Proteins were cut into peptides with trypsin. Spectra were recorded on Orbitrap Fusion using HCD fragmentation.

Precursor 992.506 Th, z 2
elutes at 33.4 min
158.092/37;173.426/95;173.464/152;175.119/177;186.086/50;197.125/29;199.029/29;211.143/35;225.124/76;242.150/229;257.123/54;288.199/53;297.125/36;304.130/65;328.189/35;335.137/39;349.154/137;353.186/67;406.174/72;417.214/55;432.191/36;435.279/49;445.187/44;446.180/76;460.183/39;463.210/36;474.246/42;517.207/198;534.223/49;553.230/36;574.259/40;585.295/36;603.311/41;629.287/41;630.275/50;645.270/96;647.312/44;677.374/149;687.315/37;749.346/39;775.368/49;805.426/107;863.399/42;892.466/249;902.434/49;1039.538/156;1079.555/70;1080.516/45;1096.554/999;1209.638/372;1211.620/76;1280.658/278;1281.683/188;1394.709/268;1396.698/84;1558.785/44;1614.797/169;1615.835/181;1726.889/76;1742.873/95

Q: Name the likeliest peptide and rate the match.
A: LQQGYNAIGFSQGGQFLR
Certainty: confident

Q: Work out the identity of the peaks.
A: 158.092 y1-17 | 175.119 y1 | 186.086 int. QG | 225.124 b2-17 | 242.150 b2 | 257.123 int. QQ | 288.199 y2 | 335.137 int. GYN | 353.186 b3-17 | 406.174 int. GYNA | 435.279 y3 | 677.374 y6 | 687.315 b6-17 | 775.368 b7 | 805.426 y7 | 892.466 y8 | 1039.538 y9 | 1096.554 y10 | 1209.638 y11 | 1280.658 y12 | 1394.709 y13 | 1614.797 y15 | 1742.873 y16

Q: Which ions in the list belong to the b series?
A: b2 and b7.

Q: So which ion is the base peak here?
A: The annotation at m/z 1096.554 is y10, which stands for the last 10 residues (GFSQGGQFLR), charge 1+.

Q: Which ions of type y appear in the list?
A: y1, y2, y3, y6, y7, y8, y9, y10, y11, y12, y13, y15 and y16.

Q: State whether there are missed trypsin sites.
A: No site was missed.